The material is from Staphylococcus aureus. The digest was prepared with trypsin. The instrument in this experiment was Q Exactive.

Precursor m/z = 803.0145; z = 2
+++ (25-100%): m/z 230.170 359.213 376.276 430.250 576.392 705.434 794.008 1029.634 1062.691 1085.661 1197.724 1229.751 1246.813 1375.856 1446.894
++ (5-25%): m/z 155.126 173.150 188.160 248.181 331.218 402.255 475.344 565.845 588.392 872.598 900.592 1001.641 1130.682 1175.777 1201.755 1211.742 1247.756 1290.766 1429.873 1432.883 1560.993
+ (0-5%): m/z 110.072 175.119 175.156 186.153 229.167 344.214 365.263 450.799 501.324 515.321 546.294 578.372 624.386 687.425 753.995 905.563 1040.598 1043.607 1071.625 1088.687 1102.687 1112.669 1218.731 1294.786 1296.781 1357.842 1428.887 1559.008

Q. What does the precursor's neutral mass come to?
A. Take the m/z, subtract 1.00728, multiply what remains by 2, and you get 1604.014 Da.

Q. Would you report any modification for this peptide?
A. Yes. Modification(s): a TMT 6/10/11-plex tag on the N-terminus, a TMT 6/10/11-plex tag on K4 and a TMT 6/10/11-plex tag on K8.

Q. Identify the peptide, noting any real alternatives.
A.
  [TMT6plex]-EAIK[TMT6plex]ETVK[TMT6plex] - 0.99

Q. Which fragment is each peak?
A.
230.170  tag ion
331.218  a1
344.214  y4-H2O^2
359.213  b1
376.276  y1
402.255  a2
430.250  b2
450.799  b4^2
475.344  y2
515.321  b5^2
565.845  b6^2
576.392  y3
588.392  y6^2
687.425  y4-H2O
705.434  y4
794.008  prec-H2O^2
872.598  a4
900.592  b4
1001.641  a5
1029.634  b5
1062.691  y5
1102.687  a6
1112.669  b6-H2O
1130.682  b6
1175.777  y6
1201.755  a7
1211.742  b7-H2O
1229.751  b7
1246.813  y7